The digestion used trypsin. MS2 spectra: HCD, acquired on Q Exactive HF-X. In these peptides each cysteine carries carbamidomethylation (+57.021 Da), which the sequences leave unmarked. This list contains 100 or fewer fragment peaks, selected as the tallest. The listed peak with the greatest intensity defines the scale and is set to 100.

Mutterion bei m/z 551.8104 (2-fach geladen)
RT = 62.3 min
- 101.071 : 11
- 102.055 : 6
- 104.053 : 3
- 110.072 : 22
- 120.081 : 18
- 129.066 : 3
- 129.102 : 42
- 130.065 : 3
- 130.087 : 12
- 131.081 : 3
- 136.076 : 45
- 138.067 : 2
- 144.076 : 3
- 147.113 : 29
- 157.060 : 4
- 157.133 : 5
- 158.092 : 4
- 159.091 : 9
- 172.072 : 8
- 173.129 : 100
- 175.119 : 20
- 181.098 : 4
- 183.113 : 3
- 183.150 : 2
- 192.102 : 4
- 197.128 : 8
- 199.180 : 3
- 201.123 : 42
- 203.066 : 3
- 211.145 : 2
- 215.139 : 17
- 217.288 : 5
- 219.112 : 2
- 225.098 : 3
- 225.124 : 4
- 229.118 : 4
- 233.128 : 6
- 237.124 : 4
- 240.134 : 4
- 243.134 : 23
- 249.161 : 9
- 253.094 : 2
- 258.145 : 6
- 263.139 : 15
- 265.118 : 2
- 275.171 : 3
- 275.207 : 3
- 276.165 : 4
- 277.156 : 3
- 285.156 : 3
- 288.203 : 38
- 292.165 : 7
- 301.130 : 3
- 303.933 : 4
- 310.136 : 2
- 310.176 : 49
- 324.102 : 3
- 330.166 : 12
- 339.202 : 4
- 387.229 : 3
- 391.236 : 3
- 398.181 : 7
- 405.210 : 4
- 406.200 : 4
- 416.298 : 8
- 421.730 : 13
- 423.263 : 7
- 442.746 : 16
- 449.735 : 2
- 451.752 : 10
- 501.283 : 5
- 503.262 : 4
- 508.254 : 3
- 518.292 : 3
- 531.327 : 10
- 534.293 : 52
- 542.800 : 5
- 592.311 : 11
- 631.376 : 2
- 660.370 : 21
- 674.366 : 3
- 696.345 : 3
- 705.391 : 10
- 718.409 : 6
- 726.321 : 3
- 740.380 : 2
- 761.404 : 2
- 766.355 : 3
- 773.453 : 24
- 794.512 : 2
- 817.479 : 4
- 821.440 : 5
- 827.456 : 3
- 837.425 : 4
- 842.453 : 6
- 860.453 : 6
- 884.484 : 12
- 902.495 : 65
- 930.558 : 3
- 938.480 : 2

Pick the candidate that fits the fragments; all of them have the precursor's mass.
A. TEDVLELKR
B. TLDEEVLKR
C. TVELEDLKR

It is C, TVELEDLKR. Looking at matched b and y ions, we get 3 for A, 7 for B and 11 for C.

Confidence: 0.98
Peak labels:
173.129	a2
902.495	y7
201.123	b2
773.453	y6
660.370	y5
175.119	y1
442.746	y7-18(2+)
884.484	y7-18
330.166	b3
531.327	y4
451.752	y7(2+)
416.298	y3
102.055	immonium E
542.800	prec-18(2+)
501.283	y8(2+)
158.092	y1-17
183.113	b2-18
387.229	y6(2+)